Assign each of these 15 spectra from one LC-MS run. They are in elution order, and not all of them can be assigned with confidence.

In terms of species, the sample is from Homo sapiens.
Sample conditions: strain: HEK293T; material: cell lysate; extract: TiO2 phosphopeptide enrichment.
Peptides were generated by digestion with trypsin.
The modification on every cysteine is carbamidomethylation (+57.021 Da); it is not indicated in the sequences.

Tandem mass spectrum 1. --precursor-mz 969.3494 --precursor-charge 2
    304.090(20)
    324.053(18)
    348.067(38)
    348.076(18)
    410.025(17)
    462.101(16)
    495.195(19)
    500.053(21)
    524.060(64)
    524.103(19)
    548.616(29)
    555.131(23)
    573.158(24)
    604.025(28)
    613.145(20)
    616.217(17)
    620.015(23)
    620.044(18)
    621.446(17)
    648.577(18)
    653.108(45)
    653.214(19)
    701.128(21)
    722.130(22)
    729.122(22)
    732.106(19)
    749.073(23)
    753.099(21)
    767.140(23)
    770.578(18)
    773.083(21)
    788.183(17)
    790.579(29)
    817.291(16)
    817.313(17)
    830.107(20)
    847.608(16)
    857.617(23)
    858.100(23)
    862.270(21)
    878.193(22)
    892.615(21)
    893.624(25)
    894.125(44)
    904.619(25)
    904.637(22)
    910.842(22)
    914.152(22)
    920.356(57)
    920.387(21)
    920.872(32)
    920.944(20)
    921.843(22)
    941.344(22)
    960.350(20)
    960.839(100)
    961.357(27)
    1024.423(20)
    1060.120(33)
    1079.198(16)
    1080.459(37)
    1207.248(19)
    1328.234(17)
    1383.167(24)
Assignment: SGGSGGCS(ph)GAGGASNCGTGSGR
Match confidence: 0.25
Other possibilities: S(ph)GGSGGCSGAGGASNCGTGSGR, probability 0.25; SGGS(ph)GGCSGAGGASNCGTGSGR, probability 0.05
Fragment matches under the best match: b11-H3PO4 at 817.291, precursor-H3PO4²⁺ at 920.356, precursor-H2O²⁺ at 960.350, precursor-NH3²⁺ at 960.839, y12 at 1080.459

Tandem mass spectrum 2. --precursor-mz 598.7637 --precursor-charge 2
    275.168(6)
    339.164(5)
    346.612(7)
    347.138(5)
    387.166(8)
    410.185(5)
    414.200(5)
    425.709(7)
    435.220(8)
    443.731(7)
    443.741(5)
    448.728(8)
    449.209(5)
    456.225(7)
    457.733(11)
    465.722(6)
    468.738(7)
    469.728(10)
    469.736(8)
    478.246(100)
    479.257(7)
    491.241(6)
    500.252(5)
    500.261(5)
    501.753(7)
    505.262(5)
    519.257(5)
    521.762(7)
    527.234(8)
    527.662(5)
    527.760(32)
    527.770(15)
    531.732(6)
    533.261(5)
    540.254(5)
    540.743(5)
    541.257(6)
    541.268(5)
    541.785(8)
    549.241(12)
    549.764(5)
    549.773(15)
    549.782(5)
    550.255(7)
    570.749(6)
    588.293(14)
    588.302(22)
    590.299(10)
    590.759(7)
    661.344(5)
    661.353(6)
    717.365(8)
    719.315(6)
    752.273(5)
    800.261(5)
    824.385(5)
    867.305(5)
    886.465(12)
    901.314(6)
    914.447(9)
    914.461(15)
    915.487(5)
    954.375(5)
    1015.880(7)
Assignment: TT(ph)PTQPSEQK
Match confidence: 0.65
Other possibilities: T(ph)TPTQPSEQK, probability 0.25
Taxon: Homo sapiens
Fragment matches under the best match: y2 at 275.168, y8-H2O²⁺ at 448.728, y8²⁺ at 457.733, y4 at 491.241, precursor-H3PO4²⁺ at 549.773, y5 at 588.302, b8-H3PO4 at 824.385, y8 at 914.461

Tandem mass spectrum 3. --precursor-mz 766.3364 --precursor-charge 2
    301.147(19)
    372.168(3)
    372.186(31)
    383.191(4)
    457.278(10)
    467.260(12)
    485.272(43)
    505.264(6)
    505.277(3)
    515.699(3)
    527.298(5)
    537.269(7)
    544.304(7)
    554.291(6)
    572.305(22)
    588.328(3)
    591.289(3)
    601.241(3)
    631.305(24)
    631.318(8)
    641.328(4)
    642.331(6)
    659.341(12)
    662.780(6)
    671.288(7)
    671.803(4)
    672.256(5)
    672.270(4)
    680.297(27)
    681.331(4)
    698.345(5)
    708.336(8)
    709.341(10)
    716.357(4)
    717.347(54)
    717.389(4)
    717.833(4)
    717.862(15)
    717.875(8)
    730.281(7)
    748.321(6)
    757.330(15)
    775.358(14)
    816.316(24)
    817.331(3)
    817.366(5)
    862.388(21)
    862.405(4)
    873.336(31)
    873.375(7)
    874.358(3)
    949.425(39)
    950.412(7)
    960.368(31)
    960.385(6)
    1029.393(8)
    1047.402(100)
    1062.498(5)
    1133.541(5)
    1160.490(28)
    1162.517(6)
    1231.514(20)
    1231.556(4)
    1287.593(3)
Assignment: TAQALSSGSGS(ph)QETK
Match confidence: 0.85
Other possibilities: TAQALSSGSGSQET(ph)K, probability 0.05; TAQALSSGS(ph)GSQETK, probability 0.05
Precursor mass error: +1.3 ppm | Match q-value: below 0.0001 | Taxon: Homo sapiens | Residues whose order the peaks leave open: T1-A2, S9-G10, Q12-K15
Fragment matches under the best match: b3 at 301.147, b4 at 372.186, a5 at 457.278, b5-H2O at 467.260, b5 at 485.272, y4 at 505.264, y10-NH3²⁺ at 515.699, b6-H2O at 554.291, b6 at 572.305, y6-H3PO4 at 631.305, b7-H2O at 641.328, b7 at 659.341, y13-H2O²⁺ at 671.288, y5 at 672.256, y13²⁺ at 680.297, b8-H2O at 698.345, b8 at 716.357, precursor-H3PO4²⁺ at 717.347, precursor-H2O²⁺ at 757.330, y8-H3PO4 at 775.358, y7 at 816.316, y9-H3PO4 at 862.388, y8 at 873.336, y10-H3PO4 at 949.425, y9 at 960.368, y10-H2O at 1029.393, y10 at 1047.402, y11-H3PO4 at 1062.498, y12-H3PO4 at 1133.541, y11 at 1160.490, y12 at 1231.514, b14-H3PO4 at 1287.593

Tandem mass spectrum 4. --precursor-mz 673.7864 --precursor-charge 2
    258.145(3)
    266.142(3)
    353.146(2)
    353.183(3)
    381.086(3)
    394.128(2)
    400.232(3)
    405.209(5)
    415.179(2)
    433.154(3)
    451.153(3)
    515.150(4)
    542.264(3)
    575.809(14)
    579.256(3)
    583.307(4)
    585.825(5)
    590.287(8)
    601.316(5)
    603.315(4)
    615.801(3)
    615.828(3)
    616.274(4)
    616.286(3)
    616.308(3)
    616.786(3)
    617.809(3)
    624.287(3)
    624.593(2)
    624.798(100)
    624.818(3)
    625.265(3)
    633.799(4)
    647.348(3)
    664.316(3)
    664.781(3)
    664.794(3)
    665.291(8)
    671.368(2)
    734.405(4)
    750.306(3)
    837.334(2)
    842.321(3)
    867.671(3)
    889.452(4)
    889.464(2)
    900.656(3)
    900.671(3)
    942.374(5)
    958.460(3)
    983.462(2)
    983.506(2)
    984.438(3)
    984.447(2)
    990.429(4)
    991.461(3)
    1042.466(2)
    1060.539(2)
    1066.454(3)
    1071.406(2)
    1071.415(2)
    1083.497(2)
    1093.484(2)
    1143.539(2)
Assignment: S(ph)PVSKS(ph)PVEEK
Match confidence: 0.98
Precursor mass error: +1.1 ppm | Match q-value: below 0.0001 | Taxon: Homo sapiens | Residues whose order the peaks leave open: P2-S4, P7-V8, E10-K11
Fragment matches: y2-H2O at 258.145, b4-H3PO4 at 353.183, b4-H2O at 433.154, b4 at 451.153, b5 at 579.256, y5-H2O at 583.307, y10²⁺ at 590.287, y5 at 601.316, precursor-H3PO4²⁺ at 624.798, precursor-H2O²⁺ at 664.781, y6-H2O at 750.306, b8 at 942.374, b9 at 1071.415

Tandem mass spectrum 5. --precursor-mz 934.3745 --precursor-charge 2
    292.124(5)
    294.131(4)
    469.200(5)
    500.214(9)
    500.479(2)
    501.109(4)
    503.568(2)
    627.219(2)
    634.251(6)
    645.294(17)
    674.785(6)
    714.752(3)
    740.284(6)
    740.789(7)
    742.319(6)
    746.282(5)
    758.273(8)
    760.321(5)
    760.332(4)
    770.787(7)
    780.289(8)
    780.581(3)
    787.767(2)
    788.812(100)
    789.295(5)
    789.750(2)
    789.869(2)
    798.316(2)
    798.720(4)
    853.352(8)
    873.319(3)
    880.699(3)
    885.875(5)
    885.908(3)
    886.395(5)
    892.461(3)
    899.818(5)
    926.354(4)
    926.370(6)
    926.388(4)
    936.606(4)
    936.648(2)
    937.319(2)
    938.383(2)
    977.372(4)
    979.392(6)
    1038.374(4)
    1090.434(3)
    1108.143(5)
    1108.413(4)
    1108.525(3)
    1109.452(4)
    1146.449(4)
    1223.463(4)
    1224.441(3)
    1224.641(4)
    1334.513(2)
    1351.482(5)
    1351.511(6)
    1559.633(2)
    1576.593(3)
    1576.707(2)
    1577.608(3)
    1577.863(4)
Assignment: YQPQQDMSQEGY(ph)GTR
Match confidence: 0.80
Other possibilities: YQPQQDMSQEGYGT(ph)R, probability 0.10
Taxon: Homo sapiens
Fragment matches under the best match: b2 at 292.124, b4-NH3 at 500.214, b5 at 645.294, y12²⁺ at 740.284, y12²⁺ isotope at 740.789, b6-H2O at 742.319, b6 at 760.321, y13-NH3²⁺ at 780.289, y13²⁺ at 788.812, y7-NH3 at 873.319, y8 at 977.372, y9 at 1108.413, y10 at 1223.463, y11 at 1351.511, y13 at 1576.593, y13 isotope at 1577.608

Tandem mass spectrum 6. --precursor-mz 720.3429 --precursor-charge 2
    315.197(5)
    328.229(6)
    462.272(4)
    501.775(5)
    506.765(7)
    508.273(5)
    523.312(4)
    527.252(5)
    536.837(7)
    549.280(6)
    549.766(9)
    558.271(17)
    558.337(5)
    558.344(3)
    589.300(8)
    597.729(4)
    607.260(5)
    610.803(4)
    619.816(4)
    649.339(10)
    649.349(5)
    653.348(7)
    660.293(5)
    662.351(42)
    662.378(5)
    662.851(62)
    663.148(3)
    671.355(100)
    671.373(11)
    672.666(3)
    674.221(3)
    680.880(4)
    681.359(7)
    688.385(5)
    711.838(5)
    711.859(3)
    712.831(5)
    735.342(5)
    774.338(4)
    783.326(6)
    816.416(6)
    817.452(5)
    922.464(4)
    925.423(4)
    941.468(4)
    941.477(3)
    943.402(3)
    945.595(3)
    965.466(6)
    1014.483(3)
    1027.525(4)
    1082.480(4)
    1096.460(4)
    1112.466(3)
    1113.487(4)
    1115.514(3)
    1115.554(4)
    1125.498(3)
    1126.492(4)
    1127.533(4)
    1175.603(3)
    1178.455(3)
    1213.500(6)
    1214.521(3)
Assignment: LITS(ph)EEERSPAK
Match confidence: 0.85
Precursor mass error: +0.5 ppm | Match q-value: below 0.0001 | Taxon: Homo sapiens | Residues whose order the peaks leave open: S4-E5, R8-S9, P10-K12
Fragment matches: y3 at 315.197, b3 at 328.229, y10-H3PO4²⁺ at 558.271, y5 at 558.337, y10²⁺ at 607.260, precursor-H3PO4²⁺ at 671.355, precursor-NH3²⁺ at 711.838, y7 at 816.416, y9-H3PO4 at 1014.483, b9-H3PO4 at 1027.525, y9 at 1112.466, y10-H3PO4 at 1115.514, b9 at 1125.498, y10 at 1213.500

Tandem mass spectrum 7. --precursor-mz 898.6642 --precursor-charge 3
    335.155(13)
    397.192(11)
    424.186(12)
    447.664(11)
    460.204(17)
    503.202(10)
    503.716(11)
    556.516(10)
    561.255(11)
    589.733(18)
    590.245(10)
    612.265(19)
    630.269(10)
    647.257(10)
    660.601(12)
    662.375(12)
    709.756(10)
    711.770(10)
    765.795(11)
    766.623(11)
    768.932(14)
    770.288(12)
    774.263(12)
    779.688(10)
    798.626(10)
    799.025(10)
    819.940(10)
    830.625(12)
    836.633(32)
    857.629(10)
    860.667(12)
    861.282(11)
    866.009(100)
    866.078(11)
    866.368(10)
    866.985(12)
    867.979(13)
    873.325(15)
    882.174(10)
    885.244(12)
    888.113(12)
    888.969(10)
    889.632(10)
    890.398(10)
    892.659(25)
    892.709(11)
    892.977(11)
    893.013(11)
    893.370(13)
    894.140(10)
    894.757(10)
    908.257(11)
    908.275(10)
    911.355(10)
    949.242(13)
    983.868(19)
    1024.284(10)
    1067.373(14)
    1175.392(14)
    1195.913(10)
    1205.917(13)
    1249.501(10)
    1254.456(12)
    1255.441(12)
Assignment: VSTGDTS(ph)PCGTEEDSS(ph)PASPMHER
Match confidence: 0.35
Other possibilities: VSTGDTS(ph)PCGTEEDSSPAS(ph)PMHER, probability 0.35; VSTGDTS(ph)PCGTEEDS(ph)SPASPMHER, probability 0.15
Taxon: Homo sapiens
Fragment matches under the best match: y5²⁺ at 335.155, y3-NH3 at 424.186, b5 at 460.204, b6 at 561.255, y10²⁺ at 589.733, b7-H3PO4 at 630.269, y11²⁺ at 647.257, y12²⁺ at 711.770, y22³⁺ at 836.633, precursor-H3PO4³⁺ at 866.009, precursor-H2O³⁺ at 892.659, precursor-NH3³⁺ at 892.977, y17²⁺ at 983.868, y18²⁺ at 1067.373, y20²⁺ at 1175.392, b22²⁺ at 1195.913, y22²⁺ at 1254.456

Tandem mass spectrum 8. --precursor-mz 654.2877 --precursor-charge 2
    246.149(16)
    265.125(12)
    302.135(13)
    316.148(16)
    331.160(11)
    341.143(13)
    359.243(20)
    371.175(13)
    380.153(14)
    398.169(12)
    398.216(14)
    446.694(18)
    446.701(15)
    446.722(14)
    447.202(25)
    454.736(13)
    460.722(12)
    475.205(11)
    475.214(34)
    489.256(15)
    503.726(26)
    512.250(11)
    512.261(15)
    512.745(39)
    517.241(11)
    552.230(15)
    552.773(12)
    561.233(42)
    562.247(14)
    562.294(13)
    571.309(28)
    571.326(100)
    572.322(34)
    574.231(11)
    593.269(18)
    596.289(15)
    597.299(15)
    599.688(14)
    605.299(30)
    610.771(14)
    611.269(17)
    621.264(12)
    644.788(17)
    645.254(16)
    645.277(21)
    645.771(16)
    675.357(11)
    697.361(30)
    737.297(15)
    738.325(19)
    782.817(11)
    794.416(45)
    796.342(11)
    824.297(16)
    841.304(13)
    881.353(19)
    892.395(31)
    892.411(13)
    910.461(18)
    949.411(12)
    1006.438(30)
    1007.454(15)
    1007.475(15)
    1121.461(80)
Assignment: ELLQS(ph)SGDNHK
Match confidence: 0.65
Other possibilities: ELLQSS(ph)GDNHK, probability 0.20
Taxon: Homo sapiens
Fragment matches under the best match: y3 at 398.216, precursor-H3PO4²⁺ at 605.299, precursor-H2O²⁺ at 645.277, precursor-NH3²⁺ at 645.771, b7-H3PO4 at 697.361, y7 at 824.297

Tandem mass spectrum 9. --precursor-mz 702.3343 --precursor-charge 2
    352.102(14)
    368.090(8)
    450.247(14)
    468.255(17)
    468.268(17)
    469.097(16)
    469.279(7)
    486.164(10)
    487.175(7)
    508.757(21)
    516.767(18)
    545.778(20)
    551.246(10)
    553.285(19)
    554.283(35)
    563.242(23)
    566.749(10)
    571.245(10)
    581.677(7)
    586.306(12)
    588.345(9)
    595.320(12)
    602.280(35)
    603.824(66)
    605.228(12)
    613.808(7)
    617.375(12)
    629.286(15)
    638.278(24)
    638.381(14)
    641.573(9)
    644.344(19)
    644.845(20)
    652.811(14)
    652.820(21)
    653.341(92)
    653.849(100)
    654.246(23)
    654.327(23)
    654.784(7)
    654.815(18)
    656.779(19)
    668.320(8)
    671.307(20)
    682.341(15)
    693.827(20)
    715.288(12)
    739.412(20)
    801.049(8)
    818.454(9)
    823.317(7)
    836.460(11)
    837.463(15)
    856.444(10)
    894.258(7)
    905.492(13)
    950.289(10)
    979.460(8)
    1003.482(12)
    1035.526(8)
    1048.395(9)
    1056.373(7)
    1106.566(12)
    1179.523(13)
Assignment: ISAES(ph)PTGLPSHK
Match confidence: 0.98
Precursor mass error: +3.3 ppm | Taxon: Homo sapiens | Residues whose order the peaks leave open: I1-S2, E4-S5, T7-G8, P10-H12
Fragment matches: y4-H2O at 450.247, y4 at 468.255, y11-H3PO4²⁺ at 553.285, y10²⁺ at 566.749, y11²⁺ at 602.280, b12²⁺ at 629.286, precursor-H3PO4²⁺ at 653.341, b7-H3PO4 at 668.320, precursor-NH3²⁺ at 693.827, y7 at 739.412, y8-H2O at 818.454, b8 at 823.317, y8 at 836.460, y9-H3PO4 at 905.492

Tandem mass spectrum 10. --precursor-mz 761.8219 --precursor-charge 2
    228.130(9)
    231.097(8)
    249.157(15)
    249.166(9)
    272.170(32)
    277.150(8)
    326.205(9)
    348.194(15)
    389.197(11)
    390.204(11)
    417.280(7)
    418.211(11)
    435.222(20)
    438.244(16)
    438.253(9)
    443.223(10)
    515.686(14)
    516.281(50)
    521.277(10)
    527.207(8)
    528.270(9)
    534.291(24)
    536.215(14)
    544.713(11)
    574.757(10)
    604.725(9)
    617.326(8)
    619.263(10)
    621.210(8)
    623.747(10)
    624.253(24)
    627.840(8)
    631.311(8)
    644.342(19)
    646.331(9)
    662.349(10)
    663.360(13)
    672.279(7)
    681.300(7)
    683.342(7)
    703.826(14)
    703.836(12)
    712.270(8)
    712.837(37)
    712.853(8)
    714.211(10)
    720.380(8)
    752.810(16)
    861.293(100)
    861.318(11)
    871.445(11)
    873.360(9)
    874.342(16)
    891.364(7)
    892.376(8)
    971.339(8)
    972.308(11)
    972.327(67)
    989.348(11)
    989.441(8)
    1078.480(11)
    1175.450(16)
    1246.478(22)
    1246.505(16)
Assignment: YIASVQGST(ph)PS(ph)PR
Match confidence: 0.85
Other possibilities: YIASVQGS(ph)TPS(ph)PR, probability 0.10
Precursor mass error: +1.7 ppm | Taxon: Homo sapiens | Residues whose order the peaks leave open: Y1-I2, G7-T9, P10-S11, P12-R13
Fragment matches under the best match: a2 at 249.157, y2 at 272.170, b2 at 277.150, b3 at 348.194, b4 at 435.222, y4-H3PO4 at 438.244, b5-H2O at 516.281, b5 at 534.291, y4 at 536.215, y9²⁺ at 544.713, y11-H3PO4²⁺ at 574.757, y5-H3PO4 at 619.263, y11²⁺ at 623.747, b6-H2O at 644.342, b6 at 662.349, precursor-H3PO4²⁺ at 712.837, precursor-H2O²⁺ at 752.810, y7 at 861.293, y8-H3PO4 at 891.364, y8-H3PO4 isotope at 892.376, y8-H2O at 971.339, y8-NH3 at 972.327, y8 at 989.348, y10 at 1175.450, y11 at 1246.478

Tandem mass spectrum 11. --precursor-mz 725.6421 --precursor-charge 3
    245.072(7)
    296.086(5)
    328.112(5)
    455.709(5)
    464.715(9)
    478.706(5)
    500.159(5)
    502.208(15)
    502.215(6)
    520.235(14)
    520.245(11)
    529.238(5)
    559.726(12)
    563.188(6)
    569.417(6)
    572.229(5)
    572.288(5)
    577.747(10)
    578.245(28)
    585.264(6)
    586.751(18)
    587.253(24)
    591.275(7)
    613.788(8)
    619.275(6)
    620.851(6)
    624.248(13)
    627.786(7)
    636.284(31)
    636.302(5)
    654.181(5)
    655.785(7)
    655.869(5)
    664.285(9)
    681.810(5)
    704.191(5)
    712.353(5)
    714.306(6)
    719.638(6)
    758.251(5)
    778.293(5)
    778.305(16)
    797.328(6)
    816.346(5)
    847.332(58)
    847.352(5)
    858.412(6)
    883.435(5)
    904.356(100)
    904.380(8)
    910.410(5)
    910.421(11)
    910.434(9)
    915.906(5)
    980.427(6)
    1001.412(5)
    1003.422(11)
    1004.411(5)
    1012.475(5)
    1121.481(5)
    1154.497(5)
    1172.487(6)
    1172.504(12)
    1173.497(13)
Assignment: unassigned

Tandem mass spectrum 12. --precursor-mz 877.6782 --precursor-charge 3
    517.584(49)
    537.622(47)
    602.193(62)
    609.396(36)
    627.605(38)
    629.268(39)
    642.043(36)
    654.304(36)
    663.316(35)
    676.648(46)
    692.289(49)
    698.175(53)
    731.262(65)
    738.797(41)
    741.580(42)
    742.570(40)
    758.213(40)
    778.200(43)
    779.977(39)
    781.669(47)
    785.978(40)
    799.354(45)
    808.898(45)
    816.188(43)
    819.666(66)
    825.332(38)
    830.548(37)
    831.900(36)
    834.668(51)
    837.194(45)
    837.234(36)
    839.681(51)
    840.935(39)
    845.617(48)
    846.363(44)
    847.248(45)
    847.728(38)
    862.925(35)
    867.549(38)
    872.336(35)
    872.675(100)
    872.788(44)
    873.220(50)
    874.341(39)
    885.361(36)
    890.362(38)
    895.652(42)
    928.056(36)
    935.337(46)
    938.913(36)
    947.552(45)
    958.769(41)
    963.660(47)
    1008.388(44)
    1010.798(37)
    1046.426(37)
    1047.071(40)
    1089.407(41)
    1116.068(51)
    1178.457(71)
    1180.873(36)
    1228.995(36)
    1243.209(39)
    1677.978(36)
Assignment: no confident match

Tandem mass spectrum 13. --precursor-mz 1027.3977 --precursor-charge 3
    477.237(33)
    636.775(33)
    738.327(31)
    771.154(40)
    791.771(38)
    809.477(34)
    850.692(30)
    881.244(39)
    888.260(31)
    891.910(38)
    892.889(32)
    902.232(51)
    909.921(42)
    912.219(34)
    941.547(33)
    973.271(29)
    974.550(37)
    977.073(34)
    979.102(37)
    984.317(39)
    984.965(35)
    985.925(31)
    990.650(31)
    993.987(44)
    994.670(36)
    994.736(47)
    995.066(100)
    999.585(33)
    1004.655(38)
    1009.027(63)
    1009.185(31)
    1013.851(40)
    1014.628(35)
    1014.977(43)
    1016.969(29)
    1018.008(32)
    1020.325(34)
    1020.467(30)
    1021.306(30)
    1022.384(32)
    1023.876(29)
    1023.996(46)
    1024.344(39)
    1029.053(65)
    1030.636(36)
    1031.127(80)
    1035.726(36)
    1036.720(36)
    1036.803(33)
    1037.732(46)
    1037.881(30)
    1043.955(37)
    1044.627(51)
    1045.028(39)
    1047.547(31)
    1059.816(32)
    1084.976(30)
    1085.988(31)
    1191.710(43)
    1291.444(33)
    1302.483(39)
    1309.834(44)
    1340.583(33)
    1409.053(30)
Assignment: VVDYSQFQESDDADEDY(ph)GRDS(ph)GPPTK
Match confidence: 0.20
Other possibilities: VVDYSQFQES(ph)DDADEDY(ph)GRDSGPPTK, probability 0.05; VVDYSQFQESDDADEDYGRDS(ph)GPPT(ph)K, probability 0.05; VVDYSQFQESDDADEDY(ph)GRDSGPPT(ph)K, probability 0.05
Fragment matches under the best match: b4 at 477.237, y17-NH3²⁺ at 984.317, precursor-H3PO4³⁺ at 994.736, precursor-H3PO4³⁺ isotope at 995.066, b21²⁺ at 1291.444, y22²⁺ at 1302.483

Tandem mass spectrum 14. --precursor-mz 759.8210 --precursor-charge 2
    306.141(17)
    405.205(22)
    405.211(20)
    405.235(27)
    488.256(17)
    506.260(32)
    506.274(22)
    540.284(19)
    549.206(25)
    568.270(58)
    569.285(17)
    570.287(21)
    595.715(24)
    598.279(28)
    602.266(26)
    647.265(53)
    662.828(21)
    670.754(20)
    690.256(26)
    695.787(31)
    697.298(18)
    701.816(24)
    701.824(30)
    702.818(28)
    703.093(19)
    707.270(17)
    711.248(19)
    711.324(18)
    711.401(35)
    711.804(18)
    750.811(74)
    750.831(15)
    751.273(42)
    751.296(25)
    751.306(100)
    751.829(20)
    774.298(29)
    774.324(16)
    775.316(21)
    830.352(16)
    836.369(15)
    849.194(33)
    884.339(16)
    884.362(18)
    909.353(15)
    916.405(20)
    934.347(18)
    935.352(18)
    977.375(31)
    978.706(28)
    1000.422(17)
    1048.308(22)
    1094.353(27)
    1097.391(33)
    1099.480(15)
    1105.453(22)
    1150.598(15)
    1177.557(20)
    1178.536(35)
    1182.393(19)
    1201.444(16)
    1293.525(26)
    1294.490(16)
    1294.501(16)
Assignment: QPPVYCTS(ph)PDFK
Match confidence: 0.90
Other possibilities: QPPVYCT(ph)SPDFK, probability 0.10
Precursor mass error: +0.8 ppm | Taxon: Homo sapiens | Residues whose order the peaks leave open: P3-V4, T7-S8, P9-K12
Fragment matches under the best match: b3-NH3 at 306.141, b4-NH3 at 405.211, y4-H2O at 488.256, y4 at 506.260, y8²⁺ at 549.206, b5-NH3 at 568.270, y10-H3PO4²⁺ at 598.279, y10²⁺ at 647.265, y11²⁺ at 695.787, precursor-H2O²⁺ at 750.811, precursor-NH3²⁺ at 751.306, y6 at 774.298, y7-H3PO4 at 836.369, y7 at 934.347, y7 isotope at 935.352, y8 at 1097.391, y10 at 1293.525

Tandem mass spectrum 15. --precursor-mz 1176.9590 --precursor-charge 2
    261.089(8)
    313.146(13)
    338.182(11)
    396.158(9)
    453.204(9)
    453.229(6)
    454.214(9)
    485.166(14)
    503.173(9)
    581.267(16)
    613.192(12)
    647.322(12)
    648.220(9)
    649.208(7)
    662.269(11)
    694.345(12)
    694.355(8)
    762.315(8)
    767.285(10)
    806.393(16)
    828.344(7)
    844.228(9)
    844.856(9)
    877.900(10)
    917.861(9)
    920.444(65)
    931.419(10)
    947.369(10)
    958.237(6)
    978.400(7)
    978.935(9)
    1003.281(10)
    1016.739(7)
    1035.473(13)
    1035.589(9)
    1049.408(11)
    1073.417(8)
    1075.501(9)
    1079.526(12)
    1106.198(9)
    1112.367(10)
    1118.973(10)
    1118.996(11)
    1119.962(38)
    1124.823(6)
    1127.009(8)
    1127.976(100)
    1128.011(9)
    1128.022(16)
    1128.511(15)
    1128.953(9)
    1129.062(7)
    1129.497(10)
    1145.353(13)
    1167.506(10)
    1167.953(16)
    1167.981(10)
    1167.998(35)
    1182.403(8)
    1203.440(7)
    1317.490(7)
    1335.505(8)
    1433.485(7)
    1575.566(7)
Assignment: ENSGDYIS(ph)ENEDPELQDYR
Match confidence: 0.85
Precursor mass error: -1.4 ppm | Taxon: Homo sapiens | Residues whose order the peaks leave open: E1-D5, Y6-E11, P13-E14, Y18-R19
Fragment matches: y2 at 338.182, y3 at 453.204, b5-H2O at 485.166, b5 at 503.173, y4 at 581.267, b6-H2O at 648.220, b6-NH3 at 649.208, y5 at 694.355, y7 at 920.444, y8 at 1035.473, precursor-H3PO4²⁺ at 1127.976, precursor-H2O²⁺ at 1167.953, b12-H3PO4 at 1335.505, b12 at 1433.485